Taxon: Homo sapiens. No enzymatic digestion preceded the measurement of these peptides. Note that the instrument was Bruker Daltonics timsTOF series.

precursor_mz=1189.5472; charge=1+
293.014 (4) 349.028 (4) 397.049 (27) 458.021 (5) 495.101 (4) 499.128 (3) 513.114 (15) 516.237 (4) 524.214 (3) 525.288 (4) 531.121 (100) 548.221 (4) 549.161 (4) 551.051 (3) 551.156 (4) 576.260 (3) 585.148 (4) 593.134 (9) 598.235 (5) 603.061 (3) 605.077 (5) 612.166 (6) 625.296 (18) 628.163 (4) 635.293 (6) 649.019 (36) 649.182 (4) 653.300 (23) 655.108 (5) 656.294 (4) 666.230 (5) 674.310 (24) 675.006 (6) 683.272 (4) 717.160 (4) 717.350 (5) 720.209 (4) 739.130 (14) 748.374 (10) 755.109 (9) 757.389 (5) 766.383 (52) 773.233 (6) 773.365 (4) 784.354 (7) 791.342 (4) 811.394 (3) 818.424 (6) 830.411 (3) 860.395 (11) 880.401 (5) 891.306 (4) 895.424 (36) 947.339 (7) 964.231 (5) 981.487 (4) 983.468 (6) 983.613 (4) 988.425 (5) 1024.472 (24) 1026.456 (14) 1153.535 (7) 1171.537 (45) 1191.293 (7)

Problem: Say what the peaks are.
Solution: 674.310 (y5); 860.395 (y6 +W); 516.237 (b4); 653.300 (b5 +H); 766.383 (b6 +L); 895.424 (b7 +E); 1024.472 (b8 +E); 656.294 (y5-18); 635.293 (b5-18); 748.374 (b6-18); 625.296 (a5); 1171.537 (precursor-18)

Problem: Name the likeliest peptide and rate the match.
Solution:
- ETVWHLEEF	confident, 99%

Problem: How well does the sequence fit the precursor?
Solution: Expected m/z 1189.5524; deviation -4.4 ppm.

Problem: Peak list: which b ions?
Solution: b4, b5, b6, b7 and b8.

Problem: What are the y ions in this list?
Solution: y5 and y6.

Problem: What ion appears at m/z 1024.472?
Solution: m/z 1024.472, ion b8, the first 8 residues (ETVWHLEE), charge 1+.